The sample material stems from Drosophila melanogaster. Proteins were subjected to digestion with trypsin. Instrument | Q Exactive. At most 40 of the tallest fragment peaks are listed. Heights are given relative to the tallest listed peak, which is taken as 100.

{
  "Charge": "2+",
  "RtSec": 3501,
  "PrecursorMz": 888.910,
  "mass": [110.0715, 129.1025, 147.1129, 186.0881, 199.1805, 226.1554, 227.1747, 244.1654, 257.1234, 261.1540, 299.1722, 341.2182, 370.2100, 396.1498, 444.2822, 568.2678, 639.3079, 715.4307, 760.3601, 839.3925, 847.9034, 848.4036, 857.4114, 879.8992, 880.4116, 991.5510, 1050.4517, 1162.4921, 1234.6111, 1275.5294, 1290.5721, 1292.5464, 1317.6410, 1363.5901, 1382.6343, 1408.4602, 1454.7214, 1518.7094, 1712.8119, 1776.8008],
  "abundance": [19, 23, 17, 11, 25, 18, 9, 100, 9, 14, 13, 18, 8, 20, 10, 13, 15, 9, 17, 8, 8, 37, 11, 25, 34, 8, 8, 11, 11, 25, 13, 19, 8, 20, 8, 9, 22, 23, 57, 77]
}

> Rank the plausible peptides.
EEHM(ox)DQEFISASLPK 99%

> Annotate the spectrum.
110.0715 immonium H | 129.1025 y1-18 | 147.1129 y1 | 226.1554 y2-18 | 244.1654 y2 | 396.1498 b3 | 444.2822 y4 | 715.4307 y7 | 879.8992 p-18^2 | 880.4116 p-17^2 | 991.5510 y9 | 1234.6111 y11 | 1454.7214 y13-64 | 1518.7094 y13 | 1776.8008 p

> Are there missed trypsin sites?
Count: 0.

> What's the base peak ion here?
m/z 244.1654 is assigned as y2, that is, the last 2 residues (PK), charge 1+.